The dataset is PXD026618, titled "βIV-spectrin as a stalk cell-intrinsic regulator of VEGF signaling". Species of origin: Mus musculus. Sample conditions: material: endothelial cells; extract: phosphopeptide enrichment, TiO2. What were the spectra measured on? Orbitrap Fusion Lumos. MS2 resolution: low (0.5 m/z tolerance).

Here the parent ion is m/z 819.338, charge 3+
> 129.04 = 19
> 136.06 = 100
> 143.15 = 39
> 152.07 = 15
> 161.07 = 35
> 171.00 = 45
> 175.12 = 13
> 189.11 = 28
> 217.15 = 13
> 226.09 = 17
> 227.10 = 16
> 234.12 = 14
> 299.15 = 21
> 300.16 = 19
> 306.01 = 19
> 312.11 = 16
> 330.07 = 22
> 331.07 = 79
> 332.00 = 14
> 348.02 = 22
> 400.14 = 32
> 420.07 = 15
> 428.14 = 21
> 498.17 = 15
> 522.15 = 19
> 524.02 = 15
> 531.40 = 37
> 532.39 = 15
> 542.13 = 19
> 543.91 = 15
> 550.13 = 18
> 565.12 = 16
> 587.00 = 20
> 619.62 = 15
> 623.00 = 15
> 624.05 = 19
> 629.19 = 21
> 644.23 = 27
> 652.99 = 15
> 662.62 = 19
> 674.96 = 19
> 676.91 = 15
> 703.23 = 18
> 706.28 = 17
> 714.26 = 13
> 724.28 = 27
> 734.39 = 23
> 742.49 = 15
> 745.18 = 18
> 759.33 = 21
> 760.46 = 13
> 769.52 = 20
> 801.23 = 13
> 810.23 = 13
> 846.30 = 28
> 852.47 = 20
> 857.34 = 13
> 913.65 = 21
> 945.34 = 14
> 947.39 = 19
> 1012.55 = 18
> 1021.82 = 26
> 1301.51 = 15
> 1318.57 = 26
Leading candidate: STQSENQHQGAQDTSDLMS(ph)PSK
Confidence in the match: confident
Modifications: phosphorylation on S19
Monoisotopic mass: 2454.9959 Da
Bonds covered: 9 of 21
Protein match: Integrator complex subunit 10 (Ints10, Q8K2A7)
Position in protein: 213-234
Protein's organism: Mus musculus
Order not shown by the fragments: S1-T2, S4-D13, T14-S15, S21-K22
Identified fragments:
y1-H2O 129.04
a2 161.07
b2-H2O 171.00
b2 189.11
y2-NH3 217.15
y2 234.12
b3-H2O 299.15
y3 331.07
y4-H3PO4 400.14
y4 498.17
y5-H3PO4 531.40
y5-H3PO4 iso1 532.39
y5 629.19
y6-H3PO4 644.23
b13(2+) 706.28
y19(3+) 714.26
y6 742.49
y7-H3PO4 759.33
y7-H3PO4 iso1 760.46
y8-H3PO4 846.30
y7 857.34
y9-H3PO4 947.39
y13-H3PO4 1318.57